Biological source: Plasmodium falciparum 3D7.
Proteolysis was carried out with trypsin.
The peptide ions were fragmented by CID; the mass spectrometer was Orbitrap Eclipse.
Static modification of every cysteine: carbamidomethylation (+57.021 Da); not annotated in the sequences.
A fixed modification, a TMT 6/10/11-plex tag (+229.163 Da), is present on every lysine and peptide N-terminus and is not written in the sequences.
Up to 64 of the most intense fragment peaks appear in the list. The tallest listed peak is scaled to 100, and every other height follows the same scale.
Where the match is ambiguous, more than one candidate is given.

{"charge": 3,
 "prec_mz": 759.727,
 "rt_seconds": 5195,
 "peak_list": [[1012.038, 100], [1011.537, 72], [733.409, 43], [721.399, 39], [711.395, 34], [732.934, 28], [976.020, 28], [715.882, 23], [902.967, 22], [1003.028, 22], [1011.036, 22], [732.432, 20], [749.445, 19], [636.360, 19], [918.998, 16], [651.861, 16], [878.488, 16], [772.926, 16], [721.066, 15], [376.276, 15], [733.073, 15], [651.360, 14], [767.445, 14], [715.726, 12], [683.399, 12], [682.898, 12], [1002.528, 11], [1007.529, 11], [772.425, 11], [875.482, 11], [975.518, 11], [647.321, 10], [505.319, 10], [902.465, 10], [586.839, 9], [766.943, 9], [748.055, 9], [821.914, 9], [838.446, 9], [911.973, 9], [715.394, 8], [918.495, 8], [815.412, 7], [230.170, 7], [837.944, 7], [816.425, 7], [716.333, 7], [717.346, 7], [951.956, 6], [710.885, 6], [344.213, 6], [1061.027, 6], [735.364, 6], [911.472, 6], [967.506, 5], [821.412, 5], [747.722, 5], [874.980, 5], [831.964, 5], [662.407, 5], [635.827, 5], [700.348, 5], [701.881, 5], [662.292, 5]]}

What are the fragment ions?
376.28 = y_1, 505.32 = y_2, 636.36 = y_3, 749.45 = y_4, 878.49 = y_5, 1007.53 = y_6, 682.90 = y_7 2+, 732.43 = y_8 2+, 344.21 = b_1, 647.32 = b_4, 635.83 = b_7 2+, 700.35 = b_8 2+, 821.41 = b_10 2+, 766.94 = y_9-H3PO4 2+, 874.98 = y_11-H3PO4 2+, 918.50 = y_12-H3PO4 2+, 815.41 = b_6-H3PO4, 586.84 = b_7-H3PO4 2+, 651.36 = b_8-H3PO4 2+, 715.88 = b_9-H3PO4 2+, 772.43 = b_10-H3PO4 2+, 837.94 = b_11-H3PO4 2+, 902.47 = b_12-H3PO4 2+, 230.17 = intact tag, 651.86 = b_8-H3PO4 2+ isotope, 683.40 = y_7 2+ isotope, 732.93 = y_8 2+ isotope, 767.45 = y_9-H3PO4 2+ isotope, 772.93 = b_10-H3PO4 2+ isotope, 821.91 = b_10 2+ isotope, 838.45 = b_11-H3PO4 2+ isotope, 875.48 = y_11-H3PO4 2+ isotope, 919.00 = y_12-H3PO4 2+ isotope

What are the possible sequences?
  NSSES(ph)VKEEIMEK (98%)

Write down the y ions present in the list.
y1, y2, y3, y4, y5, y6, y7 and y8.

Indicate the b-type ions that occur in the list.
b1, b4, b7, b8 and b10.